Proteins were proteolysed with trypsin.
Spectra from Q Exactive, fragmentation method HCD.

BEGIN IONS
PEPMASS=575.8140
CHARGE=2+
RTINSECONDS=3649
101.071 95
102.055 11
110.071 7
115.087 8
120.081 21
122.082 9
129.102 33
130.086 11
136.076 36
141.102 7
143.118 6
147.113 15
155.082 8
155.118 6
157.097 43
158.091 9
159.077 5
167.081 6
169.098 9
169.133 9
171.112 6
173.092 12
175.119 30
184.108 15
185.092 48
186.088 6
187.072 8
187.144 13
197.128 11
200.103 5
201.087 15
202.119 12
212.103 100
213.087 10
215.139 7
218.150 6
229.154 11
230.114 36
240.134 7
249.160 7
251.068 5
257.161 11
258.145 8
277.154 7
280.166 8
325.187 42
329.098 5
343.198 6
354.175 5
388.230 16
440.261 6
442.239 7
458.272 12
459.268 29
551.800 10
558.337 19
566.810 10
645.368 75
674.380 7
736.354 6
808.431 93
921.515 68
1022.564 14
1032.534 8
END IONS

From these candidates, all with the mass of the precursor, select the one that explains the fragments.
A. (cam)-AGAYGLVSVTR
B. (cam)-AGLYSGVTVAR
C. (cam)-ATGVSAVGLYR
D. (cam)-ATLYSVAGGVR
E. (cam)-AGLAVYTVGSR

D, sequence (cam)-ATLYSVAGGVR.

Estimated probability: 85%
Fragment annotation: 101.071 = a1; 129.102 = internal GV-CO; 136.076 = imm Y; 143.118 = internal VA-CO; 157.097 = internal GV; 158.091 = y1-NH3; 171.112 = internal VA; 175.119 = y1; 186.088 = internal AGG; 187.144 = internal TL-CO; 197.128 = internal TL-H2O; 202.119 = a2; 212.103 = b2-H2O; 215.139 = internal TL; 230.114 = b2; 240.134 = internal SVA-H2O; 249.160 = internal LY-CO; 257.161 = y2-NH3; 258.145 = internal SVA; 277.154 = internal LY; 325.187 = b3-H2O; 343.198 = b3; 388.230 = y4; 442.239 = y5-NH3; 459.268 = y5; 558.337 = y6; 566.810 = prec-H2O^2+; 645.368 = y7; 808.431 = y8; 921.515 = y9; 1022.564 = y10